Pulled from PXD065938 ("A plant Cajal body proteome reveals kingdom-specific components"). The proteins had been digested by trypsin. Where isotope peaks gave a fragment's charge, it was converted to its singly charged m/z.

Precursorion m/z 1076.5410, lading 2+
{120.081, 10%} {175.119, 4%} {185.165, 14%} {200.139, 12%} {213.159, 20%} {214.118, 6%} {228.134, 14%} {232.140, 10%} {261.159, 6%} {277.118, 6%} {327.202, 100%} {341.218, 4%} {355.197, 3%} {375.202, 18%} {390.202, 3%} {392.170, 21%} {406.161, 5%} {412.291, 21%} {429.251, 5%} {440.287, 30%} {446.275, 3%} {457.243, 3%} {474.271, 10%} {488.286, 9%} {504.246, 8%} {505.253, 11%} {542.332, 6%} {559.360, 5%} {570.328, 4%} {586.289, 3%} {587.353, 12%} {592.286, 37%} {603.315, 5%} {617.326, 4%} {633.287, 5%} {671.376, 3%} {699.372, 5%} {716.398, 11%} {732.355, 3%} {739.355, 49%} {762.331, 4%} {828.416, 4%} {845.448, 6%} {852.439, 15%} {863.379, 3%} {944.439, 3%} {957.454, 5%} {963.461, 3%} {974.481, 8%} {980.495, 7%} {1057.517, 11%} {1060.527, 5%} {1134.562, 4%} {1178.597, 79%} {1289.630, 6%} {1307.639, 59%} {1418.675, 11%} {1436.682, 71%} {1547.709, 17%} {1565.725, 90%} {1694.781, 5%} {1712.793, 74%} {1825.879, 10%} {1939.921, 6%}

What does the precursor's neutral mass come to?
Result 2151.067 Da; calc: (m/z − 1.00728) × 2.

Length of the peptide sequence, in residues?
Its length is 18 residues.

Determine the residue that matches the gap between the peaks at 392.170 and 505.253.
A difference of 113.083 is observed; it matches leucine or isoleucine (L/I), residue mass 113.084.

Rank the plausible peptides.
IVNLFEEETPQIFSLC[+57.0215]GR (confidence 0.99)

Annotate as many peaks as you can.
ion	m/z
b3+	327.202
y13+	1565.725
y10+	1178.597
y14+	1712.793
y12+	1436.682
y11+	1307.639
y6+	739.355
y5+	592.286
b4+	440.287
a4+	412.291
y3+	392.170
b2+	213.159
NLF internal	375.202
y13-H2O+	1547.709
y7+	852.439
a2+	185.165
NL internal	228.134
b5+	587.353
NL-CO internal	200.139
y4+	505.253
b9-H2O+	1057.517
y12-H2O+	1418.675
b6+	716.398
y2+	232.140
VNLF internal	474.271
y15+	1825.879
imm(F)	120.081
NLFE internal	504.246
b8+	974.481
y8+	980.495
y16+	1939.921
VN internal	214.118
y11-H2O+	1289.630
FE internal	277.118
LF internal	261.159
a5+	559.360
b6-NH3+	699.372
y14-H2O+	1694.781
FEE internal	406.161
y9-NH3+	1060.527
b8-NH3+	957.454
b5-NH3+	570.328
b7-NH3+	828.416
y1+	175.119
LFE internal	390.202

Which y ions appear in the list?
y1, y2, y3, y4, y5, y6, y7, y8, y10, y11, y12, y13, y14, y15 and y16.

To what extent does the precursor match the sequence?
The m/z should be 1076.5408 in theory, so the error is +0.2 ppm.

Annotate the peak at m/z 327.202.
m/z 327.202 is due to b3+, that is, the first 3 residues (IVN), charge 1+.

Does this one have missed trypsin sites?
No site was missed.